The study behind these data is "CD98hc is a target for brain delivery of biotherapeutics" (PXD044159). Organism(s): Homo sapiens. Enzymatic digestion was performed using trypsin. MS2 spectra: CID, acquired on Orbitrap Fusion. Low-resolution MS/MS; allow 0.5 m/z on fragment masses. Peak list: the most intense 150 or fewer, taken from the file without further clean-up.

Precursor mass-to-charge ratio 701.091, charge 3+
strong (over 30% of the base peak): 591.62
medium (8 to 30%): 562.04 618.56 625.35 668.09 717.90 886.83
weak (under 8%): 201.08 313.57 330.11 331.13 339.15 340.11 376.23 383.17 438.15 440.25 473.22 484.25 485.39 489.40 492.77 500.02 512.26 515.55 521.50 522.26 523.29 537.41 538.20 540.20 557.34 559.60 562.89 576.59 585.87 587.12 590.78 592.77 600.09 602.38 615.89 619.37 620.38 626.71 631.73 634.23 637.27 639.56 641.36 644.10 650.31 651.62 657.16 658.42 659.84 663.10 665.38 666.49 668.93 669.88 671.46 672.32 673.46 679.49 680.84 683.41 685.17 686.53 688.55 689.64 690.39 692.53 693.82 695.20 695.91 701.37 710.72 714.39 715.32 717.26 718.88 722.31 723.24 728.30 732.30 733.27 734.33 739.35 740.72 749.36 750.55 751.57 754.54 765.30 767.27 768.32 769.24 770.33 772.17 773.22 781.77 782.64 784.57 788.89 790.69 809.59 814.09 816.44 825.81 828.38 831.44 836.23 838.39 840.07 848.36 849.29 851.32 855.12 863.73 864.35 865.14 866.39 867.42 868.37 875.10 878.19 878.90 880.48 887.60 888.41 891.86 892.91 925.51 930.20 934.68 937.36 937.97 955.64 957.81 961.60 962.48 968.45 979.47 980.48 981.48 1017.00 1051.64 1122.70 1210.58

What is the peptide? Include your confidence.
DITPLQVVLPNTALHLK[TMT6plex] [very high]

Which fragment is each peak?
562.04 y8^2; 618.56 y9^2 +L; 668.09 y10^2 +V; 717.90 y11^2 +V; 781.77 y12^2 +Q; 886.83 y14^2 +PL; 591.62 y14^3; 937.36 y15^2 +T; 625.35 y15^3; 767.27 b7; 695.20 precursor-H2O^3

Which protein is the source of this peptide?
Major vault protein (MVP, Q14764), residues 108 to 124.

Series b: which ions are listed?
b7.

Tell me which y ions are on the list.
y8, y9, y10, y11, y12, y14 and y15.

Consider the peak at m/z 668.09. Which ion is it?
The peak at m/z 668.09 is assigned to y10^2, which represents the last 10 residues (VLPNTALHLK), charge 2+.